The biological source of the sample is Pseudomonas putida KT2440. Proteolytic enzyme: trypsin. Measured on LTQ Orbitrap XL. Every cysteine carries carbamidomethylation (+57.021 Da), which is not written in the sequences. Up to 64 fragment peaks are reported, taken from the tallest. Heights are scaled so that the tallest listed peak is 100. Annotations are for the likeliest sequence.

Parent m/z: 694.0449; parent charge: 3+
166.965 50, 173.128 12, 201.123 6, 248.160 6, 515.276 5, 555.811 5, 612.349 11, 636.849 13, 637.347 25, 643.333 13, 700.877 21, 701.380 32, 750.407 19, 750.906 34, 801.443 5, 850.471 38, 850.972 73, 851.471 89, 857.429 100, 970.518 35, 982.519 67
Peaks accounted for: 248.160: y2 +TK; 982.519: y9; 555.811: y10²⁺ +K; 612.349: y11²⁺ +L; 515.276: b4; 643.333: b5 +Q; 857.429: b7 +VD; 970.518: b8 +L
Possible peptides:
1. RNMIQVDLKGTTLQYATK (confidence 0.90)
Monoisotopic mass: 2079.1147 Da
Share of listed intensity explained: 37%
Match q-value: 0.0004
Protein's organism: Pseudomonas putida
Measured neutral mass: 2079.113 Da